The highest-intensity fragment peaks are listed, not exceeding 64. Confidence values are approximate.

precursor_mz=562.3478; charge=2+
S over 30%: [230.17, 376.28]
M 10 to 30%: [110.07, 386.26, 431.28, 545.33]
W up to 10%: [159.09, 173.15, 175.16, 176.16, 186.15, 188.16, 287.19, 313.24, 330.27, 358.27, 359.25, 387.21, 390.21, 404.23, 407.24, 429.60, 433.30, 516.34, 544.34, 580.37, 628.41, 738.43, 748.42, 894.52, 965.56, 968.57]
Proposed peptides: {"[TMT6plex]-GVGTFGK[TMT6plex]": "98%"}
PTMs: a TMT 6/10/11-plex tag on the N-terminus and a TMT 6/10/11-plex tag on K7
Molecular formula: C46[13C]8H88N10[15N]2O13
Mass error: +0.7 ppm
Explained peaks: 230.17 = intact tag | 287.19 = b1 | 358.27 = a2 | 359.25 = y1-NH3 | 376.28 = y1 | 386.26 = b2 | 433.30 = y2 | 580.37 = y3 | 738.43 = y5 | 748.42 = b6

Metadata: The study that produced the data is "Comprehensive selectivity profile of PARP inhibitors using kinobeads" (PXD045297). Sample: Homo sapiens. Sample conditions: material: lysate mix of HEK293, K-562, HepG2 cells and placenta; method: kinobeads pull-down, TMT labelled. Protease for the digest: trypsin.